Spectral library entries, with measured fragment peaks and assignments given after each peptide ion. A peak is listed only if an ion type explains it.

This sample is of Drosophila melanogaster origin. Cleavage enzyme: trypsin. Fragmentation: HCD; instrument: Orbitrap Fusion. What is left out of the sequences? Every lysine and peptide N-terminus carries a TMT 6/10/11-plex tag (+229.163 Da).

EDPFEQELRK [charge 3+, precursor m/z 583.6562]
120.081 / 84 <imm. F> | 217.133 / 43 <PF-CO internal> | 230.170 / 428 <cleaved tag> | 240.098 / 26 <EQ-H2O internal> | 245.128 / 28 <PF internal> |
258.108 / 25 <EQ internal> | 323.233 / 206 <y3^2> | 331.217 / 59 <a1> | 359.212 / 120 <b1> | 374.170 / 26 <PFE internal> |
376.275 / 224 <y1> | 451.784 / 170 <y5^2> | 474.239 / 875 <b2> | 515.350 / 115 <y2-NH3> | 516.306 / 22 <y6^2> |
571.292 / 159 <b3> | 628.434 / 116 <y3-NH3> | 629.362 / 18 <y8-H2O^2> | 629.853 / 51 <y8-NH3^2> | 631.271 / 18 <PFEQE internal> |
638.366 / 999 <y8^2> | 645.460 / 22 <y3> | 687.343 / 19 <b9^2> | 690.366 / 77 <a4> | 695.880 / 60 <y9^2> |
718.360 / 178 <b4> | 757.476 / 89 <y4-NH3> | 819.408 / 52 <a5> | 847.403 / 170 <b5> | 885.535 / 46 <y5-NH3> |
902.562 / 18 <y5> | 975.461 / 54 <b6> | 1014.578 / 26 <y6-NH3> | 1031.604 / 20 <y6> | 1076.509 / 20 <a7> |
1104.503 / 73 <b7>
P(correct): 99%

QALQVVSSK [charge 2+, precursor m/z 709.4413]
230.170 / 999 <cleaved tag> | 242.149 / 31 <LQ internal> | 313.186 / 69 <ALQ internal> | 330.233 / 245 <a1> | 358.228 / 595 <b1> |
376.274 / 339 <y1> | 401.270 / 128 <a2> | 412.254 / 44 <ALQV internal> | 429.264 / 578 <b2> | 463.306 / 222 <y2> |
514.353 / 93 <a3> | 542.348 / 420 <b3> | 550.338 / 529 <y3> | 642.412 / 104 <a4> | 649.406 / 482 <y4> |
653.379 / 31 <b4-NH3> | 670.407 / 676 <b4> | 700.436 / 49 <parent-H2O^2> | 700.928 / 167 <parent-NH3^2> | 741.480 / 68 <a5> |
748.474 / 331 <y5> | 769.475 / 412 <b5> | 840.546 / 34 <a6> | 859.505 / 70 <y6-NH3> | 868.543 / 276 <b6> |
876.533 / 282 <y6> | 955.575 / 91 <b7> | 989.616 / 205 <y7> | 1024.596 / 30 <b8-H2O> | 1042.603 / 35 <b8> |
1060.657 / 230 <y8>
P(correct): 99%

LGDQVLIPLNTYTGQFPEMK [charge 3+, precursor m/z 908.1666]
120.081 / 86 <imm. F> | 136.075 / 99 <imm. Y> | 183.149 / 127 <IP-CO internal> | 186.087 / 20 <GQ internal> | 199.107 / 42 <PE-CO internal> |
211.144 / 127 <IP internal> | 216.097 / 25 <NT internal> | 227.102 / 58 <PE internal> | 230.170 / 389 <cleaved tag> | 237.122 / 50 <TY-CO internal> |
265.118 / 22 <TY internal> | 287.134 / 58 <TGQ internal> | 325.186 / 139 <PLN internal> | 343.253 / 21 <b1> | 367.208 / 72 <y4^2> |
374.170 / 20 <FPE internal> | 376.274 / 406 <y1> | 400.275 / 21 <b2> | 426.234 / 77 <PLNT internal> | 507.314 / 298 <y2> |
515.301 / 345 <b3> | 636.357 / 127 <y3> | 643.359 / 385 <b4> | 714.433 / 145 <a5> | 733.409 / 999 <y4> |
742.428 / 650 <b5> | 827.518 / 117 <a6> | 855.511 / 988 <b6> | 880.478 / 274 <y5> | 940.600 / 85 <a7> |
968.595 / 837 <b7> | 1065.555 / 101 <y7> | 1166.602 / 106 <y8> | 1178.728 / 26 <b9>
P(correct): 99%